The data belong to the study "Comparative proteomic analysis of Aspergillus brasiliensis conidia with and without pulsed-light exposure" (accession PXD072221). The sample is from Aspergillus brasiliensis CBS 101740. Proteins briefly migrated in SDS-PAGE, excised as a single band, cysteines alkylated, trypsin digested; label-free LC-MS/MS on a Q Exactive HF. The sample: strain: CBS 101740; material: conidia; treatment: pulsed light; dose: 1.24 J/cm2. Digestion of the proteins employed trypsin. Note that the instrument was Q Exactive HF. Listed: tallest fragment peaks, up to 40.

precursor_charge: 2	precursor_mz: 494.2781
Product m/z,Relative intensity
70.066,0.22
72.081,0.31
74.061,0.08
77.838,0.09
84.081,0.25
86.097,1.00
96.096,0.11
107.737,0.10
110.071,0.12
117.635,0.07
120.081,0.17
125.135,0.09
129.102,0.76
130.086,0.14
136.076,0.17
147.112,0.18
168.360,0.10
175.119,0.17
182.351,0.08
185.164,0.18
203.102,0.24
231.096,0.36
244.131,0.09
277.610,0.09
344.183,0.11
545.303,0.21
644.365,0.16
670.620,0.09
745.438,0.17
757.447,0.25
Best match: TELVEAIGR
Chance of being right: 95%
Alternatives: nothing close
Elemental formula: C42H74N12O15
Share of listed intensity explained: 47%
Backbone bonds with an ion: 4 of 8
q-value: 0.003
Source protein: NmrA-like domain-containing protein (ASPBRDRAFT_436159, A0A1L9U2R2)
Position in protein: 291-299
Taxon: Aspergillus brasiliensis
Observed mass: 986.542 Da
Order not shown by the fragments: T1-E2, E5-G8
Assignments: 86.097 immonium L/I, 231.096 b2, 72.081 immonium V, 757.447 y7, 203.102 a2, 545.303 y5, 175.119 y1, 644.365 y6, 344.183 b3, 74.061 a1